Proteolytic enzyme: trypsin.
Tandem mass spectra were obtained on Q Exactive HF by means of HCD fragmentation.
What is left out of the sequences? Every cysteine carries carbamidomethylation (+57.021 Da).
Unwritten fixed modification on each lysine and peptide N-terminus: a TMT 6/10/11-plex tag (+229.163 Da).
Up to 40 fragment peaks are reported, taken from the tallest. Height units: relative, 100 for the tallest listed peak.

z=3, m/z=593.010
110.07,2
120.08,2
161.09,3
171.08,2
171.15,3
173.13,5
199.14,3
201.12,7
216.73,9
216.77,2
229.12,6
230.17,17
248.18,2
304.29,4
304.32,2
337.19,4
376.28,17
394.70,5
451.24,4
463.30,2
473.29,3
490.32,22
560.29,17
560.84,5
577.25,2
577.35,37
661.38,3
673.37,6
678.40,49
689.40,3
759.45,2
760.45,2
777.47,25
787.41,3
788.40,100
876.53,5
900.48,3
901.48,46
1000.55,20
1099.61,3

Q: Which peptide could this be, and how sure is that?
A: SGGELDIVVTSNK
Est. probability: 99%
Alternative assignments: none

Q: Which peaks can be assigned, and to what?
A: 171.15 (internal-VV-CO); 173.13 (internal-VT-CO); 199.14 (internal-VV); 201.12 (internal-VT); 229.12 (internal-LD); 230.17 (whole tag); 376.28 (y1); 473.29 (y2-NH3); 490.32 (y2); 560.29 (b4); 577.35 (y3); 661.38 (y4-NH3); 673.37 (b5); 678.40 (y4); 759.45 (y5-H2O); 760.45 (y5-NH3); 777.47 (y5); 788.40 (b6); 901.48 (b7); 1000.55 (b8)

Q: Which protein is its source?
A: Protein PRRC1 (Prrc1, Q3T1I4), residues 252 to 264.

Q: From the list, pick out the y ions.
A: y1, y2, y3, y4 and y5.